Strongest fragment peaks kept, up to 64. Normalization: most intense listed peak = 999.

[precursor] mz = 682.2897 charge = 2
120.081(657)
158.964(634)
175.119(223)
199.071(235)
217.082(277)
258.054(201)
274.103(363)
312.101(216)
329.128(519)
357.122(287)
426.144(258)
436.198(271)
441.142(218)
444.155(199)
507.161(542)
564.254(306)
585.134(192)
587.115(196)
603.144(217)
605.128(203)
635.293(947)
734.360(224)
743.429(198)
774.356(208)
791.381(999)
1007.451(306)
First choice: C[Carbamidomethyl]N[Ammonia-loss]VSEGVAQC[Carbamidomethyl]TR (leaning)
Precursor neutral mass: 1362.565 Da
Assigned peaks:
120.081(657) ?
158.964(634) ?
175.119(223) y1+
199.071(235) SE-H2O internal
217.082(277) SE internal
258.054(201) b2+
274.103(363) SEG internal
312.101(216) ?
329.128(519) a3+
357.122(287) b3+
426.144(258) b4-H2O+
436.198(271) y3+
441.142(218) ?
444.155(199) b4+
507.161(542) ?
564.254(306) y4+
585.134(192) ?
587.115(196) ?
603.144(217) ?
605.128(203) ?
635.293(947) y5+
734.360(224) y6+
743.429(198) ?
774.356(208) y7-NH3+
791.381(999) y7+
1007.451(306) y9+

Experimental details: Sample: Rattus norvegicus. Sample conditions: method: nanoLC-MS/MS, data-dependent acquisition, label-free. Protein cleavage by trypsin.